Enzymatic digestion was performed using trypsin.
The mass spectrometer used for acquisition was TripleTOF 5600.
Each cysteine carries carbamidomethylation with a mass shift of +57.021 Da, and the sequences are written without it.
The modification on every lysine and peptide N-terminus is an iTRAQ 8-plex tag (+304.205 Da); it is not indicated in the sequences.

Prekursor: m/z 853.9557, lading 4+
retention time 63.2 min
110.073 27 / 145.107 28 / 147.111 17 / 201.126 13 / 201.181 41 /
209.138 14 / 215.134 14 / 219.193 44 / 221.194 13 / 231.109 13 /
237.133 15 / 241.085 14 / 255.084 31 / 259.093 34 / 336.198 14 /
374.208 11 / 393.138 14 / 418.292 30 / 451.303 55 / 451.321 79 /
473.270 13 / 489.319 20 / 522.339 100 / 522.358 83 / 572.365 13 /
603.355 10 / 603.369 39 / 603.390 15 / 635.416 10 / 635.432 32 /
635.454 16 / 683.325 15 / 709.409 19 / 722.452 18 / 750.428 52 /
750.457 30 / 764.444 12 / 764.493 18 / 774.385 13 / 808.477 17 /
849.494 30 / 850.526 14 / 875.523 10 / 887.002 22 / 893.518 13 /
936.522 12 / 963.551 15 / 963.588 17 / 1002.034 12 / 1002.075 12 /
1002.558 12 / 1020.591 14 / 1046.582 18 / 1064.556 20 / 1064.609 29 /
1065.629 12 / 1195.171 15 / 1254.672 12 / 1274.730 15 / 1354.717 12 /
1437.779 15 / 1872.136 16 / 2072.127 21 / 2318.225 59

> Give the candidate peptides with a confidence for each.
LANFVNTPLYVVHVMSIDAMEEIAK (confident)

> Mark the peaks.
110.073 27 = immonium H / 145.107 28 = ? / 147.111 17 = ? / 201.126 13 = ? / 201.181 41 = ? /
209.138 14 = ? / 215.134 14 = ? / 219.193 44 = ? / 221.194 13 = ? / 231.109 13 = ? /
237.133 15 = ? / 241.085 14 = ? / 255.084 31 = ? / 259.093 34 = ? / 336.198 14 = int VVH /
374.208 11 = int PLY / 393.138 14 = ? / 418.292 30 = b1 / 451.303 55 = ? / 451.321 79 = y1 /
473.270 13 = int PLYV / 489.319 20 = ? / 522.339 100 = ? / 522.358 83 = y2 / 572.365 13 = ? /
603.355 10 = ? / 603.369 39 = b3 / 603.390 15 = ? / 635.416 10 = ? / 635.432 32 = y3 /
635.454 16 = ? / 683.325 15 = ? / 709.409 19 = ? / 722.452 18 = ? / 750.428 52 = ? /
750.457 30 = b4 / 764.444 12 = ? / 764.493 18 = y4 / 774.385 13 = ? / 808.477 17 = ? /
849.494 30 = b5 / 850.526 14 = ? / 875.523 10 = y5-H2O / 887.002 22 = b13^2 / 893.518 13 = y5 /
936.522 12 = b14^2 / 963.551 15 = b6 / 963.588 17 = ? / 1002.034 12 = ? / 1002.075 12 = b15^2 /
1002.558 12 = ? / 1020.591 14 = ? / 1046.582 18 = b7-H2O / 1064.556 20 = ? / 1064.609 29 = b7 /
1065.629 12 = ? / 1195.171 15 = b19^2 / 1254.672 12 = ? / 1274.730 15 = b9 / 1354.717 12 = ? /
1437.779 15 = b10 / 1872.136 16 = ? / 2072.127 21 = b16-H2O / 2318.225 59 = b18